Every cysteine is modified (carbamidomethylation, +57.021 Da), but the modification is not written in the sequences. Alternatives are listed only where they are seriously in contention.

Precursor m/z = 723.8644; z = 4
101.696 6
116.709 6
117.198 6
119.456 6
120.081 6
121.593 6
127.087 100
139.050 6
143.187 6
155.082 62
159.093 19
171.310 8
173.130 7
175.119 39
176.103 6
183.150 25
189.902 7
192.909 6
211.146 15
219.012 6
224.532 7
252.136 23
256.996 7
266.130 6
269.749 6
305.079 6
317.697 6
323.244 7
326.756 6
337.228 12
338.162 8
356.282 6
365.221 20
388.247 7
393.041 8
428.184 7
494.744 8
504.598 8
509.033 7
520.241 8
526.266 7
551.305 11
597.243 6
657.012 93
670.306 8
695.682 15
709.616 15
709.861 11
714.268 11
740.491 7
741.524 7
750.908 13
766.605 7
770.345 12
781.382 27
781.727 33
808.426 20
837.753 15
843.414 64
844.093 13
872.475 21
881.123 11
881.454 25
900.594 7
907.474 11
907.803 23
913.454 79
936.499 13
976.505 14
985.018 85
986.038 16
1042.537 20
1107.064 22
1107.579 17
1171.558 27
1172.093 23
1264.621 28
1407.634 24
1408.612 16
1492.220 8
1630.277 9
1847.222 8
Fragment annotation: 175.12 [y1+]; 750.91 [y12++]; 808.43 [y13++]; 872.48 [y14++]; 936.50 [y16++]; 985.02 [y17++]; 657.01 [y17+++]; 1042.54 [y18++]; 1107.06 [y19++]; 1171.56 [y20++]; 781.38 [y20+++]; 1264.62 [y21++]; 843.41 [y21+++]; 881.12 [y22+++]; 913.45 [y23+++]; 709.62 [y24++++]; 155.08 [b2+]; 252.14 [b3+]; 365.22 [b4+]; 551.31 [b5+]; 976.51 [y17-NH3++]; 127.09 [a2+]; 337.23 [a4+]; 183.15 [PL-CO internal]; 211.15 [PL internal]; 520.24 [EKDF internal]; 526.27 [PLWE internal]; 770.35 [PLWEED internal]; 120.08 [imm. F]; 159.09 [imm. W]; 709.86 [y24++++ iso1]; 881.45 [y22+++ iso1]
Leading candidate: GPPLWEEDPGAKDVVHLDSEKDFRR
How sure: 0.99
Close rivals: none
PTMs: none
Chemical formula: C128H194N36O41
Calculated mass: 2891.4202 Da
Protein match: Protein disulfide-isomerase A5 (PDIA5, Q14554)
Precursor neutral mass: 2891.428 Da

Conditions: The sample was obtained from Homo sapiens. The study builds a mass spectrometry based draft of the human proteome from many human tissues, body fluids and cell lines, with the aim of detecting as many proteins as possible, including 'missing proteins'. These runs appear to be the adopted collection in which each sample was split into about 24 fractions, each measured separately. The digest was prepared with trypsin. MS/MS fragmentation: HCD.